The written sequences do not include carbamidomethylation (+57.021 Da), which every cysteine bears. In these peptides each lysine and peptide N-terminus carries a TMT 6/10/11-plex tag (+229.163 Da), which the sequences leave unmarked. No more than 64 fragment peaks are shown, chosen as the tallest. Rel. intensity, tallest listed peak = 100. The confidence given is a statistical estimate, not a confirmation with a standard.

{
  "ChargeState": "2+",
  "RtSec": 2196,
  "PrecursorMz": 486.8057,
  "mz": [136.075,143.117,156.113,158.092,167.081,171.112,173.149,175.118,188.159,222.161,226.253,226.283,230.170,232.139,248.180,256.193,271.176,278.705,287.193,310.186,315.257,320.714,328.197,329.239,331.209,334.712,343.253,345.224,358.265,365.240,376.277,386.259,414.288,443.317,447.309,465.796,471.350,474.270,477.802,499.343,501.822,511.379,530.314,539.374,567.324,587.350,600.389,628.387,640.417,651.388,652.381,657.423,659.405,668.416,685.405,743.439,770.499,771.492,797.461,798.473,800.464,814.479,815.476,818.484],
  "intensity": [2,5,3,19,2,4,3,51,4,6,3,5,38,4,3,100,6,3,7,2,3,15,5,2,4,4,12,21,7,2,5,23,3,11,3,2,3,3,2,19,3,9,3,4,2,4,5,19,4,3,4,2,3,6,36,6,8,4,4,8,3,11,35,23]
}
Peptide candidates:
1. GVLEGIR 0.65
2. GVLEGLR 0.35
The I/L forms fit the peaks equally well.
Neutral mass: 971.597 Da
Annotated peaks, taking the likeliest candidate:
175.118,y1
345.224,y3
474.270,y4
587.350,y5
287.193,b1
386.259,b2
499.343,b3
628.387,b4
685.405,b5
158.092,y1-NH3
271.176,y2-NH3
328.197,y3-NH3
358.265,a2
471.350,a3
600.389,a4
477.802,parent-H2O^2
230.170,tag ion

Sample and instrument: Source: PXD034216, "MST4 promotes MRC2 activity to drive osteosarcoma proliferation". Sample organism: Homo sapiens. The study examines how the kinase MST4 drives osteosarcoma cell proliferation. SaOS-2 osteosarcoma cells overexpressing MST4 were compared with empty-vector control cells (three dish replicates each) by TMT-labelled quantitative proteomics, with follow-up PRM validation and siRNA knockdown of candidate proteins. Experimental condition: strain: SaOS-2; material: osteosarcoma cells; tmt mix: MST4 overexpression and empty vector control, three replicates each. The digestion used trypsin. Fragment spectra were generated by HCD and measured on Orbitrap Fusion.